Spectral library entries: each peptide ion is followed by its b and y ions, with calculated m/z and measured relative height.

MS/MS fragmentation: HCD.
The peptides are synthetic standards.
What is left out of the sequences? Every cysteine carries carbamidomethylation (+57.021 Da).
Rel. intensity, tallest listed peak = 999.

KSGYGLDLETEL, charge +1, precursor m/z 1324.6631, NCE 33
<peaks>
721.352, 999 [b7]
963.478, 499 [b9]
606.325, 484 [b6]
834.436, 385 [b8]
1193.568, 232 [b11]
1064.526, 201 [b10]
436.219, 120 [b4]
493.241, 93 [b5]
1109.536, 42 [y10]
362.192, 39 [y3]
216.134, 34 [b2]
491.235, 24 [y4]
889.451, 24 [y8]
273.156, 23 [b3]
604.319, 22 [y5]
</peaks>

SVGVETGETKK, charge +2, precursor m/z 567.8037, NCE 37
<peaks>
948.500, 999 [y9]
792.410, 614 [y7]
187.108, 557 [b2]
147.113, 539 [y1]
244.129, 539 [b3]
663.367, 457 [y6]
376.255, 249 [y3]
562.320, 232 [y5]
275.208, 201 [y2]
891.478, 69 [y8]
474.753, 67 [y9 2+]
524.288, 66 [y10 2+]
343.198, 53 [b4]
</peaks>

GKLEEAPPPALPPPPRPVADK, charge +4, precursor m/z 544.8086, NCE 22
<peaks>
537.309, 999 [y10 2+]
677.896, 437 [y13 2+]
363.195, 240 [b7 2+]
516.968, 237 [y15 3+]
628.330, 218 [b6]
358.542, 199 [y10 3+]
411.721, 146 [b8 2+]
726.422, 140 [y14 2+]
725.383, 123 [b7]
495.766, 121 [b10 2+]
990.525, 96 [b10]
552.308, 95 [b11 2+]
484.617, 87 [y14 3+]
460.248, 76 [b9 2+]
488.782, 71 [y9 2+]
593.851, 64 [y11 2+]
1103.609, 42 [b11]
452.266, 36 [y13 3+]
440.256, 22 [y8 2+]
147.113, 19 [y1]
396.236, 18 [y11 3+]
1073.610, 16 [y10]
186.124, 16 [b2]
976.557, 14 [y9]
557.293, 13 [b5]
822.436, 13 [b8]
879.505, 11 [y8]
529.298, 8 [y5]
314.669, 8 [b6 2+]
774.948, 8 [y15 2+]
</peaks>

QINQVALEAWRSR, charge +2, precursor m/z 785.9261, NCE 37
<peaks>
356.193, 999 [b3]
175.119, 850 [y1]
988.532, 738 [y8]
242.150, 532 [b2]
675.369, 502 [y5]
665.355, 393 [y11 2+]
484.251, 328 [b4]
262.151, 312 [y2]
721.897, 306 [y12 2+]
917.495, 277 [y7]
804.411, 136 [y6]
1329.702, 133 [y11]
544.304, 129 [y9 2+]
1087.601, 127 [y9]
494.770, 126 [y8 2+]
608.333, 125 [y10 2+]
</peaks>

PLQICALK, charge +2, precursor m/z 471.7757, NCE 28
<peaks>
732.407, 999 [y6]
845.491, 515 [y7]
211.144, 485 [b2]
604.349, 323 [y5]
339.203, 257 [b3]
147.113, 200 [y1]
491.265, 151 [y4]
683.354, 93 [b6]
423.249, 85 [y7 2+]
260.197, 74 [y2]
331.234, 68 [y3]
452.287, 54 [b4]
796.439, 46 [b7]
366.707, 26 [y6 2+]
</peaks>

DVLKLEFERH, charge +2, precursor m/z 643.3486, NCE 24
<peaks>
830.416, 999 [y6]
536.301, 877 [y8 2+]
717.331, 640 [y5]
479.759, 580 [y7 2+]
156.077, 517 [y1]
585.835, 407 [y9 2+]
215.103, 386 [b2]
958.510, 351 [y7]
1130.620, 331 [b9]
588.289, 328 [y4]
565.814, 315 [b9 2+]
569.366, 304 [b5]
328.187, 237 [b3]
312.178, 162 [y2]
698.408, 145 [b6]
456.282, 117 [b4]
1071.595, 107 [y8]
441.220, 102 [y3]
974.519, 54 [b8]
845.477, 24 [b7]
</peaks>

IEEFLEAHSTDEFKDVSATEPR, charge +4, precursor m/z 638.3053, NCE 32
<peaks>
272.172, 999 [y2]
660.331, 908 [y6]
243.134, 897 [b2]
874.427, 700 [y8]
759.400, 398 [y7]
859.903, 346 [y15 2+]
770.029, 310 [y20 3+]
791.373, 281 [y14 2+]
573.299, 276 [y5]
895.421, 271 [y16 2+]
502.262, 267 [y4]
959.943, 253 [y17 2+]
813.043, 247 [y21 3+]
727.015, 216 [y19 3+]
575.299, 171 [y10 2+]
372.177, 155 [b3]
1016.485, 155 [y18 2+]
677.992, 154 [y18 3+]
501.764, 153 [y9 2+]
640.297, 135 [y17 3+]
896.407, 122 [b15 2+]
1002.521, 113 [y9]
597.283, 83 [y16 3+]
639.820, 82 [y11 2+]
175.119, 81 [y1]
519.245, 77 [b4]
1090.019, 61 [y19 2+]
747.857, 53 [y13 2+]
1149.590, 50 [y10]
697.333, 49 [y12 2+]
573.604, 47 [y15 3+]
401.214, 40 [y3]
632.329, 38 [b5]
1494.707, 27 [y13]
</peaks>

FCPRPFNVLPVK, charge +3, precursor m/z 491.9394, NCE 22
<peaks>
583.856, 999 [y10 2+]
308.106, 155 [b2]
663.871, 65 [y11 2+]
343.234, 23 [y3]
509.750, 11 [b8 2+]
147.113, 8 [y1]
456.318, 7 [y4]
566.292, 5 [b9 2+]
913.551, 4 [y8]
460.216, 4 [b7 2+]
669.429, 3 [y6]
535.329, 3 [y9 2+]
1131.577, 2 [b9]
</peaks>

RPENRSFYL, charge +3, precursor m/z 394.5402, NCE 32
<peaks>
370.694, 999 [b6 2+]
444.228, 859 [b7 2+]
132.102, 606 [y1]
327.178, 597 [b5 2+]
525.759, 262 [b8 2+]
254.161, 171 [b2]
383.204, 119 [b3]
887.448, 86 [b7]
497.247, 67 [b4]
295.165, 65 [y2]
740.380, 30 [b6]
653.348, 23 [b5]
</peaks>

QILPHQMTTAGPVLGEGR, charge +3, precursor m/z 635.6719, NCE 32
<peaks>
531.289, 999 [y5]
418.204, 738 [y4]
784.431, 691 [y8]
727.410, 687 [y7]
364.208, 391 [y7 2+]
855.468, 332 [y9]
630.357, 315 [y6]
232.140, 228 [y2]
956.516, 216 [y10]
242.150, 194 [b2]
1057.564, 173 [y11]
832.433, 140 [y16 2+]
775.891, 118 [y15 2+]
1188.604, 104 [y12]
175.119, 85 [y1]
1178.599, 77 [b11]
392.719, 66 [y8 2+]
1316.663, 50 [y13]
355.234, 49 [b3]
361.183, 37 [y3]
475.250, 26 [b8 2+]
359.206, 23 [b6 2+]
</peaks>